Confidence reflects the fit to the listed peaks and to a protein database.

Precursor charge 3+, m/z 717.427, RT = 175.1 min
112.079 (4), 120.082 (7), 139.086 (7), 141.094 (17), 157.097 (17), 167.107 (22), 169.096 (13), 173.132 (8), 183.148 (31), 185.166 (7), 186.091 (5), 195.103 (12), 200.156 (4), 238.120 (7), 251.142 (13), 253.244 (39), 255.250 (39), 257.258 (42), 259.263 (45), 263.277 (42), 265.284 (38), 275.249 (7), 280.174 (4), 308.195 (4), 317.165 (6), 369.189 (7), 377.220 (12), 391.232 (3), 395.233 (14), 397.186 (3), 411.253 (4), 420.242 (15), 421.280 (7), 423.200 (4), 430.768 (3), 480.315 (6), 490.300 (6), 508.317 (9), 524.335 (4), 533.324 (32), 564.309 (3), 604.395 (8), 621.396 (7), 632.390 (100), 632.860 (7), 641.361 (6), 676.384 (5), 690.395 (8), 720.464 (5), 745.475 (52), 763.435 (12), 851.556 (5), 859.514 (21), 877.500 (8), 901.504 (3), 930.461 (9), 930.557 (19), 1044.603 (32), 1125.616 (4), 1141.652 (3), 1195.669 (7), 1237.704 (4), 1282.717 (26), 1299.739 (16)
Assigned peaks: {"851.556": "y8", "420.242": "b1 +(+304.21)-D", "533.324": "b2 +I", "632.390": "b3 +V", "745.475": "b4 +I", "859.514": "b5 +N", "930.557": "b6 +A", "1044.603": "b7 +N", "1141.652": "b8 +P", "1299.739": "b10 +AS", "1195.669": "b9-NH3", "1282.717": "b10-NH3", "604.395": "a3", "308.195": "PPI internal", "621.396": "PPISLL internal"}
Sequence: (+304.21)-DIVINANPASPPISLLVL
Probability: 0.99
Close rivals: none
Elemental formula: C93[13C]7H169N21[15N]2O28
Theoretical neutral mass: 2149.2683 Da
Explained intensity: 37%
Cleavages seen: 9 of 17
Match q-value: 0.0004
From protein: Aminoacyl tRNA synthase complex-interacting multifunctional protein 2 (AIMP2, Q9WVM7)
Species: Cricetulus griseus
Cleavage: one end was not made by the enzyme

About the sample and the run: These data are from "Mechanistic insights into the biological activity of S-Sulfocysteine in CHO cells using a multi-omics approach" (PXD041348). The sample was taken from Cricetulus griseus. Sample details: run type: fraction series; strain: CHO-K1 GS; material: cells; extract: tryptic peptides, high pH reversed-phase fraction; fraction: fraction 3. Digested with trypsin. The spectra were recorded on timsTOF Pro.